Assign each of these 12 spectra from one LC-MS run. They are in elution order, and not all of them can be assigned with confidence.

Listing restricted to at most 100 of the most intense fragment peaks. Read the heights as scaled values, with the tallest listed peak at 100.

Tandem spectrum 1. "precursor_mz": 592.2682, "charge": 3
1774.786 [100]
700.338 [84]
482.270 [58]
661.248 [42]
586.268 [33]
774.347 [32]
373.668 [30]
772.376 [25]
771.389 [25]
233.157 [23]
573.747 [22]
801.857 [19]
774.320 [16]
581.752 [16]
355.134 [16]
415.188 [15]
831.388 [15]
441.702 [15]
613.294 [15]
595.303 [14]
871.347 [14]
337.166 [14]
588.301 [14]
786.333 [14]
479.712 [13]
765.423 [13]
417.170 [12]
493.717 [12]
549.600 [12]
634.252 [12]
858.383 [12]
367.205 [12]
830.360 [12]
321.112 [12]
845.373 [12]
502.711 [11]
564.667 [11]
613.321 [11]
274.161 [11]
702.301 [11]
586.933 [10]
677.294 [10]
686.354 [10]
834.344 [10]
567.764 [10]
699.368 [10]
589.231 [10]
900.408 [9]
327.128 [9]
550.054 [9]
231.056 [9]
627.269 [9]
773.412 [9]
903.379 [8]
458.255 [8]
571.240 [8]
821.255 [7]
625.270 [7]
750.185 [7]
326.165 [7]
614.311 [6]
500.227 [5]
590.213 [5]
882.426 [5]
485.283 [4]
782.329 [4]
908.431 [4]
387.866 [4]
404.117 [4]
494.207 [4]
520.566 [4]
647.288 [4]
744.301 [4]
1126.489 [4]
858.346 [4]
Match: AGC[Carbamidomethyl]DKEITEAAM[Oxidation]PTHK 0.99
Formula: C72H119N21O27S2
Measured neutral mass: 1773.783 Da
Residues the ladder does not order: A1-D4, K5-E6, P13-K16
Annotated peaks:
367.21  y3-H2O
404.12  b4
441.70  y8-H2O 2+
482.27  y4
493.72  b9-H2O 2+
494.21  b9-NH3 2+
502.71  b9 2+
573.75  b11 2+
586.27  precursor-H2O 3+
613.29  y11-H2O 2+
647.29  b12 2+
661.25  b6
686.35  y12 2+
700.34  y6
771.39  y7
774.35  b7
858.38  b8-NH3
882.43  y8-H2O
900.41  y8
1774.79  precursor

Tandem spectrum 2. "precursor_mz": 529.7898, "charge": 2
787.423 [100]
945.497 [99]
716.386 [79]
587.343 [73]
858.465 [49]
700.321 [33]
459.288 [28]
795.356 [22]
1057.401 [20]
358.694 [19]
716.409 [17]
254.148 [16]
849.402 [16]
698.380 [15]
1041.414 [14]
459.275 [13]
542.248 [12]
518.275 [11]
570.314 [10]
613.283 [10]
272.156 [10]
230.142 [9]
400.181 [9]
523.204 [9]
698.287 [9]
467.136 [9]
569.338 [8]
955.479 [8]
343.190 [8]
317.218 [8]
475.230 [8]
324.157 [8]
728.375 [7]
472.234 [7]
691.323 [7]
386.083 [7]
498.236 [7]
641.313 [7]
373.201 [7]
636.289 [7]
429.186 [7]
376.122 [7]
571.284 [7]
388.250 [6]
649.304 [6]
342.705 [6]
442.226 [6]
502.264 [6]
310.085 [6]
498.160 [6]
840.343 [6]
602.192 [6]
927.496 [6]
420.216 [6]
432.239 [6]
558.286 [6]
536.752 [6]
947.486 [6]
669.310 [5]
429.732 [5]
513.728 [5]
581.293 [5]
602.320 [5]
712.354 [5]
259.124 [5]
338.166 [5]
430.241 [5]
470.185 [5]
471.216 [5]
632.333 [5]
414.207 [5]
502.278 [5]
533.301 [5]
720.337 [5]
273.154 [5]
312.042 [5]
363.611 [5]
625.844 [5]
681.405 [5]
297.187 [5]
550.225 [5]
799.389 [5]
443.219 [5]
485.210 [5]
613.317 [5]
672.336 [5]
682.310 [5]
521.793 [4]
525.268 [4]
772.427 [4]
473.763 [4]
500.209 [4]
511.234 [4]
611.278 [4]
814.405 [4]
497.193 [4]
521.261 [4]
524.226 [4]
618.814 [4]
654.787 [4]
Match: LSAAEQAAAVK 0.99
Formula: C45H79N13O16
Measured neutral mass: 1057.565 Da
Residues the ladder does not order: A9-K11
Annotated peaks:
254.15  b3-H2O
272.16  b3
317.22  y3
343.19  b4
358.69  y7 2+
388.25  y4
400.18  int. AAEQ
429.73  y9 2+
459.29  y5
472.23  b5
570.31  y6-NH3
587.34  y6
698.38  y7-H2O
716.39  y7
787.42  y8
858.47  y9
945.50  y10

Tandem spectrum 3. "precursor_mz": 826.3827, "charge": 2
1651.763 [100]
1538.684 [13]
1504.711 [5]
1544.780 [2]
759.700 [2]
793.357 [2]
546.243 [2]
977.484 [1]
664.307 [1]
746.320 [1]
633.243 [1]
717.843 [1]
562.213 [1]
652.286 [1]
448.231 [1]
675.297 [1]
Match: IPDGYEAIETDKTAE 0.90
Formula: C71H110N16O29
Measured neutral mass: 1650.751 Da
Residues the ladder does not order: P2-E6, A7-I8, T10-A14
Annotated peaks:
546.24  y5-NH3
664.31  y6
675.30  b6
793.36  y7
977.48  y9
1504.71  b14
1538.68  y14
1651.76  precursor

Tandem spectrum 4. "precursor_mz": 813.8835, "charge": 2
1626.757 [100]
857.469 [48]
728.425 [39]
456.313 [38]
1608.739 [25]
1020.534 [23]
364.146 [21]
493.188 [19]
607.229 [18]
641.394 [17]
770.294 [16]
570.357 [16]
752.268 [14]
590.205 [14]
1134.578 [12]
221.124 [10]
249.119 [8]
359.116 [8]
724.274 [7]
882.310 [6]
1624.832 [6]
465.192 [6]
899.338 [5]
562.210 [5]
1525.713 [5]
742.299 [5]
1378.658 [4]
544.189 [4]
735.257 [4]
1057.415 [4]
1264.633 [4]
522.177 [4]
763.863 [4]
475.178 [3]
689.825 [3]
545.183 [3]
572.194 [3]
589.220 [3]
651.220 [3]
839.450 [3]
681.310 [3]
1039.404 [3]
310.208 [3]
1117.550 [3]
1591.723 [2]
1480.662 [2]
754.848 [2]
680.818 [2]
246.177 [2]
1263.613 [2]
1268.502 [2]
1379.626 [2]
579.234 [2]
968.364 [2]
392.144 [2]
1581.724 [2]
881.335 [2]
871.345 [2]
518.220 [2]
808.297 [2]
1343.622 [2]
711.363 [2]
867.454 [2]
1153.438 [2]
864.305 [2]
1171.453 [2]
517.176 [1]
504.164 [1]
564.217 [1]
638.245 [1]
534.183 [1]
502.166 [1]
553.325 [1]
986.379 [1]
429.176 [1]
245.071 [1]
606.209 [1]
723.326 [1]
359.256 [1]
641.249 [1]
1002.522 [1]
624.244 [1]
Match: TFDENYESANPLVK 0.99
Formula: C72H107N17O26
Measured neutral mass: 1625.752 Da
Residues the ladder does not order: none
Annotated peaks:
246.18  y2
249.12  b2
359.12  int. DEN
364.15  b3
392.14  int. FDE
456.31  y4
465.19  a4
475.18  b4-H2O
493.19  b4
522.18  int. DENY
553.33  y5-NH3
570.36  y5
589.22  b5-H2O
590.21  b5-NH3
607.23  b5
641.39  y6
680.82  y12-H2O 2+
681.31  y12-NH3 2+
689.83  y12 2+
728.43  y7
742.30  a6
754.85  y13-NH3 2+
770.29  b6
839.45  y8-H2O
857.47  y8
871.35  a7
881.34  b7-H2O
882.31  b7-NH3
899.34  b7
968.36  b8-H2O
986.38  b8
1002.52  y9-H2O
1020.53  y9
1039.40  b9-H2O
1057.42  b9
1117.55  y10-NH3
1134.58  y10
1153.44  b10-H2O
1171.45  b10
1263.61  y11
1268.50  b11
1378.66  y12
1480.66  b13
1525.71  y13
1626.76  precursor

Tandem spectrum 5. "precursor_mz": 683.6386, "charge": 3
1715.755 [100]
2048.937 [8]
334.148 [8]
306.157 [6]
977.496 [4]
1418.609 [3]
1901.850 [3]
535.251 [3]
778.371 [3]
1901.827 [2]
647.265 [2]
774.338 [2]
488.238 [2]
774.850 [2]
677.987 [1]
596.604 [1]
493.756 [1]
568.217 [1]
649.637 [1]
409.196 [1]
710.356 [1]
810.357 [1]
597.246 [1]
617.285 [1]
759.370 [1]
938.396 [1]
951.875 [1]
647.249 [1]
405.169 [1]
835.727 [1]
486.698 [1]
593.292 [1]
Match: FWPAEGYEPGHGQPSFDK 0.90
Formula: C96H125N23O28
Measured neutral mass: 2047.894 Da
Residues the ladder does not order: P3-A4, G6-E8, P9-H11, G12-Q13, P14-K18
Annotated peaks:
306.16  a2
334.15  b2
535.25  y10 2+
593.29  y5
647.27  int. PAEGYE
774.34  y14 2+
778.37  y7
1418.61  y13
1715.76  y16
1901.85  y17

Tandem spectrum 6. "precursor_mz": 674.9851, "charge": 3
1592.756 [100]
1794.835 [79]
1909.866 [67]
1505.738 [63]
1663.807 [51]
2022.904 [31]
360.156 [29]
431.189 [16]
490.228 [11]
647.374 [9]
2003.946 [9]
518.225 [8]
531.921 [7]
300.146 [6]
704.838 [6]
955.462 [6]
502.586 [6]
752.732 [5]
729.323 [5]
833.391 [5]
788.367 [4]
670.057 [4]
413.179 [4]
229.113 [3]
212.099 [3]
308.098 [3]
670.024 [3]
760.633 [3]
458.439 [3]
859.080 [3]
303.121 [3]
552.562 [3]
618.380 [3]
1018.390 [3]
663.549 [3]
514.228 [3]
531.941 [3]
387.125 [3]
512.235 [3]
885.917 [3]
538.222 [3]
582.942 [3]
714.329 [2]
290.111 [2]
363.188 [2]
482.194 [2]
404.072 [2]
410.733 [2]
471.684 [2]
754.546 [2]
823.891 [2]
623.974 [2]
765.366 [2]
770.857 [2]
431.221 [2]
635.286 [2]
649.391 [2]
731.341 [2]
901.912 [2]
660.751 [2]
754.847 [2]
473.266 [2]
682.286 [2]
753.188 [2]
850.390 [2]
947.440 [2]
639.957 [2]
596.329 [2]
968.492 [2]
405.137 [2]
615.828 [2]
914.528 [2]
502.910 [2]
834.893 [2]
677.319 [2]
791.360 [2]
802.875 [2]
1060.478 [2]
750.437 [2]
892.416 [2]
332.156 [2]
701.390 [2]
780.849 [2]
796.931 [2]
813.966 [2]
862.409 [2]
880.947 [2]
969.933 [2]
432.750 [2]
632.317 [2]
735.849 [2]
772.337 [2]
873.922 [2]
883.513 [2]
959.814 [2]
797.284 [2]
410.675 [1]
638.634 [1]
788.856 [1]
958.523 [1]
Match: IDMASPNMNMRDPVIYR 0.90
Formula: C85H139N25O26S3
Measured neutral mass: 2021.933 Da
Residues the ladder does not order: M8-D12, P13-R17
Annotated peaks:
229.11  b2
332.16  a3
360.16  b3
413.18  b4-H2O
431.19  b4
490.23  a5
518.23  b5
647.37  y5
704.84  y11 2+
729.32  b7
788.37  y13-NH3 2+
823.89  y14-NH3 2+
834.89  b15-NH3 2+
1505.74  y12
1592.76  y13
1663.81  y14
1794.84  y15
1909.87  y16

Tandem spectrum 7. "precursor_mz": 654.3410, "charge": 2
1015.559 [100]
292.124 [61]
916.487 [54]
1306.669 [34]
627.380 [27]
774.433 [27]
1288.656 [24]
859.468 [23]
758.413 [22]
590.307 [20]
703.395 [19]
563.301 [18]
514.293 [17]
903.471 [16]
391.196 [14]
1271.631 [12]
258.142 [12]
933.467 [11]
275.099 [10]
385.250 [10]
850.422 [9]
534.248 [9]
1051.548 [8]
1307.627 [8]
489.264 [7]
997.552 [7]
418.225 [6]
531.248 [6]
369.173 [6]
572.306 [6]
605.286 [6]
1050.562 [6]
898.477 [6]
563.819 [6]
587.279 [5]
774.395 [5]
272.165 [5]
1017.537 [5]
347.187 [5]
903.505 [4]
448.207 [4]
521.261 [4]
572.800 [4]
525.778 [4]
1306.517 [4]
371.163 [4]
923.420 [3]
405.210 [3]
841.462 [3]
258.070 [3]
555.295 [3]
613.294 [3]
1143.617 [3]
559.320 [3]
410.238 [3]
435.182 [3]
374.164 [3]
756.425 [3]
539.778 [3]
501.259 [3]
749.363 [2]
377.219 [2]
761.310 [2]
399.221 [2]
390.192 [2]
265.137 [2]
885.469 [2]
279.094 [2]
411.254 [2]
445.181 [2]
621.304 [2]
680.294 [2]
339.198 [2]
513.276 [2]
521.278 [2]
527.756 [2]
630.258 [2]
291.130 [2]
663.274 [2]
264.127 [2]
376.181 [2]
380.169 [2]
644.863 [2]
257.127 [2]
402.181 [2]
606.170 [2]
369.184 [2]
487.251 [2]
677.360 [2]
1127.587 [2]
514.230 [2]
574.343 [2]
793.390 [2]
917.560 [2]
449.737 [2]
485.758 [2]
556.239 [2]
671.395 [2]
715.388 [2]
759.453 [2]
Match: SAVFEALTAAAEK 0.99
Formula: C58H94N14O20
Measured neutral mass: 1306.667 Da
Residues the ladder does not order: S1-V3, A11-K13
Annotated peaks:
258.14  b3
347.19  y3
405.21  b4
418.23  y4
489.26  y5
525.78  y10 2+
534.25  b5
572.31  y6-H2O
587.28  b6-H2O
590.31  y6
605.29  b6
703.40  y7
756.43  y8-H2O
774.43  y8
885.47  y9-H2O
903.47  y9

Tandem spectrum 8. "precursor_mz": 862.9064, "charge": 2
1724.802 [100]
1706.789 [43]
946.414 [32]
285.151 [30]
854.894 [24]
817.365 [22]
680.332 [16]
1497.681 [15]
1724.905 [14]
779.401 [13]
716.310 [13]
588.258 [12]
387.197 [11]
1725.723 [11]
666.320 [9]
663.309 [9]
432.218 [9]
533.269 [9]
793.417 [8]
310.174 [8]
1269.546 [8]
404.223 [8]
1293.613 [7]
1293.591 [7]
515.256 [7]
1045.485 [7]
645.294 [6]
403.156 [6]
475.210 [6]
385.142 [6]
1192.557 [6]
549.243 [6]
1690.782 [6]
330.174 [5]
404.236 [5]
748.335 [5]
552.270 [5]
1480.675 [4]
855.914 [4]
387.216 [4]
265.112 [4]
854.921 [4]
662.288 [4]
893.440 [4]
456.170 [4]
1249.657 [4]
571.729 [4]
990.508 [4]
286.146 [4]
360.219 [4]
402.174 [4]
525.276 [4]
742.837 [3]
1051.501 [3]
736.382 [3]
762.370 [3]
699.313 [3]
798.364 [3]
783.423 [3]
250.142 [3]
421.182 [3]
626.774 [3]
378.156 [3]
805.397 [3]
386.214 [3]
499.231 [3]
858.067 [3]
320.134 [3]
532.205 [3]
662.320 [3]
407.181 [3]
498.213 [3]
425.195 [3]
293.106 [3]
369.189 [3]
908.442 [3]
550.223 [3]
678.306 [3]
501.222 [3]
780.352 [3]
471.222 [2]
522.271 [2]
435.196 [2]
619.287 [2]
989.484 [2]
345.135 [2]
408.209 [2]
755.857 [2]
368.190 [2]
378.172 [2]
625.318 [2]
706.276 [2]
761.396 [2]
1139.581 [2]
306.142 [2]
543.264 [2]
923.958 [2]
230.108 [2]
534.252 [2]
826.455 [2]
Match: INGFTFVETQYDYK 0.99
Formula: C81H113N17O25
Measured neutral mass: 1723.798 Da
Residues the ladder does not order: I1-N2, Y13-K14
Annotated peaks:
285.15  b3
306.14  int. GFT
310.17  y2
404.22  a4
407.18  y3-H2O
425.20  y3
432.22  b4
515.26  b5-H2O
533.27  b5
588.26  y4
662.32  b6-H2O
663.31  b6-NH3
680.33  b6
716.31  y5
761.40  b7-H2O
762.37  b7-NH3
779.40  b7
817.37  y6
908.44  b8
946.41  y7
1045.49  y8
1192.56  y9
1293.59  y10
1480.68  y12-NH3
1497.68  y12
1724.80  precursor

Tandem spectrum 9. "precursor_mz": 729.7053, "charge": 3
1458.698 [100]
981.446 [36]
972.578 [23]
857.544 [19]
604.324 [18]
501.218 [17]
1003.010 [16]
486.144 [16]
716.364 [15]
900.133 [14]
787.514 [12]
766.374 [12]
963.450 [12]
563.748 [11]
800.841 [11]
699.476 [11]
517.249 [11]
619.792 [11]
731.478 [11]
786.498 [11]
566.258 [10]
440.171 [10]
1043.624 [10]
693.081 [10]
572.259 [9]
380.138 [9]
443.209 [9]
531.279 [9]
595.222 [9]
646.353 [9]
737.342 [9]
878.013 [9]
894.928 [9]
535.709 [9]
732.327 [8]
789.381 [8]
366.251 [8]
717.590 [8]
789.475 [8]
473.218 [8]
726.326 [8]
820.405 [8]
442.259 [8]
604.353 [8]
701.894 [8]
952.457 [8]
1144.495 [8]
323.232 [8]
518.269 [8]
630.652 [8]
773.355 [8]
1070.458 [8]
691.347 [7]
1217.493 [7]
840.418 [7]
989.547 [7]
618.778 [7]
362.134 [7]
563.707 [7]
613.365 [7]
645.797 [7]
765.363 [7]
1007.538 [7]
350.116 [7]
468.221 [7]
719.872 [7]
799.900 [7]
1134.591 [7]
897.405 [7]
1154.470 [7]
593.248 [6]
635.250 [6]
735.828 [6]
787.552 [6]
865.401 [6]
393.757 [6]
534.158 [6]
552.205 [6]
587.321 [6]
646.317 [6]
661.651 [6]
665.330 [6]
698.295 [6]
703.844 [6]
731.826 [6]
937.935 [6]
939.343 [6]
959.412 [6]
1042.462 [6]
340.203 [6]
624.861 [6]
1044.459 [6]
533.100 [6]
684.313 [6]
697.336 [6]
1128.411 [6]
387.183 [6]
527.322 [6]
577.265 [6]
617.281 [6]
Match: KSSVDFTDTYADASQVIIVK 0.90
Formula: C97H155N23O34
Measured neutral mass: 2186.094 Da
Residues the ladder does not order: K1-T7, D8-T9, Q15-K20
Annotated peaks:
393.76  y7 2+
563.75  b10-H2O 2+
646.32  b6-H2O
699.48  y6
735.83  b14-H2O 2+
765.36  b7
786.50  y7
857.54  y8
963.45  b9-H2O
972.58  y9
981.45  b9
1043.62  y10
1144.50  b10

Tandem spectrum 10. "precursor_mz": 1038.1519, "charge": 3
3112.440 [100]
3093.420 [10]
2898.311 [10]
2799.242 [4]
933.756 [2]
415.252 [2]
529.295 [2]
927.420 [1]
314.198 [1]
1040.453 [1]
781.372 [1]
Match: TIVTNGDQTDTIYEGMDHQLTFEQSLR 0.60; none of these 0.40
Measured neutral mass: 3111.434 Da
Annotated peaks:
415.25  b4
529.30  b5
781.37  y13 2+
927.42  y15 2+
933.76  y24 3+
2799.24  y24
2898.31  y25
3112.44  precursor

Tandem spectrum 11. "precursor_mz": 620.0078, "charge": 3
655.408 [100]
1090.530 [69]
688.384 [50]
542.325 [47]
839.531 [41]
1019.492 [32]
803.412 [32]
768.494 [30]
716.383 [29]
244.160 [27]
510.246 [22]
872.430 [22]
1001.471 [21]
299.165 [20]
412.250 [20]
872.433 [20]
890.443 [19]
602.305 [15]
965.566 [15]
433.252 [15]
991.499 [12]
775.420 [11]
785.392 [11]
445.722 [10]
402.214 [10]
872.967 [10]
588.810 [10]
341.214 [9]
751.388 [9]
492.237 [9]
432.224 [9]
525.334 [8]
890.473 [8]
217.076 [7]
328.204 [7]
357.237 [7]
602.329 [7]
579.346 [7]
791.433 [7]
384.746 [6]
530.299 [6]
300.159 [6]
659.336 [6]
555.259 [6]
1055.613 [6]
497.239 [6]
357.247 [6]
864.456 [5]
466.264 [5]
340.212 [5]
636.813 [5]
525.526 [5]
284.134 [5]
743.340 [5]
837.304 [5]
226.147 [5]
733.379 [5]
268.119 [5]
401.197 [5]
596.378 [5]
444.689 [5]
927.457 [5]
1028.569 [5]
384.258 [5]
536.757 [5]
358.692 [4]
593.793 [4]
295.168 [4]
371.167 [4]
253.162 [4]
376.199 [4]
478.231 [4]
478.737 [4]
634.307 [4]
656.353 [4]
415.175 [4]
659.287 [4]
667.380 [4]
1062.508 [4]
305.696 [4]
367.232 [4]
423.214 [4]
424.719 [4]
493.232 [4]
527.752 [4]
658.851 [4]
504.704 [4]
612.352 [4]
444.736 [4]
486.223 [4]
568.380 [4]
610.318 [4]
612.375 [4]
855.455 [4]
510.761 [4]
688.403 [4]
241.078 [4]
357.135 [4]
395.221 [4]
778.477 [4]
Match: LYRPWSSEALLNAIPK 0.99
Formula: C87H136N22O23
Measured neutral mass: 1857.002 Da
Residues the ladder does not order: N12-A13, P15-K16
Annotated peaks:
244.16  y2
328.20  y6 2+
341.21  int. LLN
357.25  y3
358.69  b5 2+
371.17  int. PWS
384.75  y7 2+
401.20  int. SEAL
402.21  b6 2+
412.25  int. ALLN
433.25  b3
445.72  b7 2+
510.25  b8 2+
530.30  b4
536.76  b9-H2O 2+
542.33  y5
593.79  b10-NH3 2+
602.31  b10 2+
655.41  y6
656.35  y12-NH3 2+
658.85  b11 2+
688.38  a5
716.38  b5
751.39  b13 2+
768.49  y7
775.42  a6
791.43  y14 2+
803.41  b6
839.53  y8
864.46  y15-NH3 2+
872.43  b7-H2O
872.97  y15 2+
890.44  b7
1001.47  b8-H2O
1019.49  b8
1055.61  y10
1090.53  b9

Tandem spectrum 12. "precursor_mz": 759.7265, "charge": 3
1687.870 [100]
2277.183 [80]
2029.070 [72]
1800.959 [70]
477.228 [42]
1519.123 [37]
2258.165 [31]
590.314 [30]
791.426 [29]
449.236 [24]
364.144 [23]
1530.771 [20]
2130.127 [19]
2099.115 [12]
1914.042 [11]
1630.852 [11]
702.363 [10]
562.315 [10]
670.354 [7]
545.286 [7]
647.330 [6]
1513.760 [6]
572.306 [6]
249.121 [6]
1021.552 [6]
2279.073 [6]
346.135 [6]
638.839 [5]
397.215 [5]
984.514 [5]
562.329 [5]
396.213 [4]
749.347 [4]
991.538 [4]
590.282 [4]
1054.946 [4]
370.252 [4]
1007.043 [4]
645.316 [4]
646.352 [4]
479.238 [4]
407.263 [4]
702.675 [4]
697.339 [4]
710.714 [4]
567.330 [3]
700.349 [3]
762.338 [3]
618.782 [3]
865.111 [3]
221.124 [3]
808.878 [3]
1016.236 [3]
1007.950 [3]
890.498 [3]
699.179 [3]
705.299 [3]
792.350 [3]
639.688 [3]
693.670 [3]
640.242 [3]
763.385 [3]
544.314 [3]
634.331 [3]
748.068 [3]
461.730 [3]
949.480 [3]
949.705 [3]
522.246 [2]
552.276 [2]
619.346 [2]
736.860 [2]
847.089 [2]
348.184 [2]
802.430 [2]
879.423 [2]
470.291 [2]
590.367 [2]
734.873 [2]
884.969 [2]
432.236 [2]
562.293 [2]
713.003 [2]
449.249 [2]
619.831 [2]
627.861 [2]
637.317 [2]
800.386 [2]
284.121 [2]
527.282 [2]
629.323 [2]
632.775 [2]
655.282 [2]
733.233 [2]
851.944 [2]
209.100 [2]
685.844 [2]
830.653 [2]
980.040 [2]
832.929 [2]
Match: FTDLIGVQQHFTVPASEFLK 0.99
Formula: C107H161N25O30
Measured neutral mass: 2276.158 Da
Residues the ladder does not order: V7-Q8, Q9-F11, P14-E17, F18-K20
Annotated peaks:
221.12  a2
249.12  b2
346.14  b3-H2O
364.14  b3
396.21  y7 2+
407.26  y3
449.24  a4
477.23  b4
572.31  b5-H2O
590.31  b5
629.32  b6-H2O
645.32  int. PASEFL
647.33  b6
685.84  b12-NH3 2+
702.36  y12 2+
734.87  b13-H2O 2+
791.43  y7
890.50  y8
984.51  b9-H2O
991.54  y9
1513.76  y13-H2O
1630.85  y14
1687.87  y15
1800.96  y16
1914.04  y17
2029.07  y18
2130.13  y19
2277.18  precursor

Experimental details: The proteins had been digested by trypsin.